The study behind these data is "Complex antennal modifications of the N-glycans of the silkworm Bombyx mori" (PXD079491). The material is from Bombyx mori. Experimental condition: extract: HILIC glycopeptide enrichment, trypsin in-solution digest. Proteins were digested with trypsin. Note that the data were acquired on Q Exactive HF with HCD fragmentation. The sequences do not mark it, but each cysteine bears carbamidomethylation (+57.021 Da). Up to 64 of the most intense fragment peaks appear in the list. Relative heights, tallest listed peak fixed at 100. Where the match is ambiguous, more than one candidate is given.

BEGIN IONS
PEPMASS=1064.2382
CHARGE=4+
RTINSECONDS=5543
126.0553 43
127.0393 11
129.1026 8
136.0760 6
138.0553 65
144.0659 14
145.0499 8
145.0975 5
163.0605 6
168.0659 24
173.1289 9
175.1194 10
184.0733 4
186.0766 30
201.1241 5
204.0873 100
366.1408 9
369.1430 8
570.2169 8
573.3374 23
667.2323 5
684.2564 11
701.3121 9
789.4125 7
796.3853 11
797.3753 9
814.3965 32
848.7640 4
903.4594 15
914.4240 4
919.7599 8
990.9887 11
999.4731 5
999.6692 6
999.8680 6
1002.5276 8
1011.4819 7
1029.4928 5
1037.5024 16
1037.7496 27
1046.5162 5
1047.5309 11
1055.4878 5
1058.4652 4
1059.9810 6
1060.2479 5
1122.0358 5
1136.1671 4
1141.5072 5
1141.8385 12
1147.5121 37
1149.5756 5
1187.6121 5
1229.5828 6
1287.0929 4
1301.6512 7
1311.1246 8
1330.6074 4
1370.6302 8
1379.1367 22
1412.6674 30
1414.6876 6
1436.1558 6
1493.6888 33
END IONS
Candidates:
1. TVEEQNIPDNNENPSDSQDSSSVSHEINGQVNSEPSITR [90%]
Modifications: none; Molecular formula: C170H269N53O75; Calculated mass: 4252.8865 Da; Explained intensity: 32%; Bonds covered: 16 of 38; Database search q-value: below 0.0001; From protein: SEC7 domain-containing protein (A0A8R2LYC2); Protein's organism: Bombyx mori; Neutral mass: 4252.924 Da; Residues whose order the peaks leave open: T1-V2, E3-N6, P8-E12, S17-Q18, D19-I27, G29-Q30, S33-E34, P35-T38
Labelled peaks: a2 173.13; y1 175.12; b2 201.12; internal PDNNE 570.22; y5 573.34; internal PDNNEN 684.26; b6 701.31; y7 789.41; b7-H2O 796.39; b7-NH3 797.38; b7 814.40; y8 903.46; y26^3 919.76; y9 1002.53; prec-NH3^4 1059.98; y21^2 1122.04; y32^3 1147.51; y11 1187.61; y23^2 1229.58; y24^2 1287.09; y12 1301.65; y25^2 1330.61; y26-NH3^2 1370.63; y26^2 1379.14; y27^2 1436.16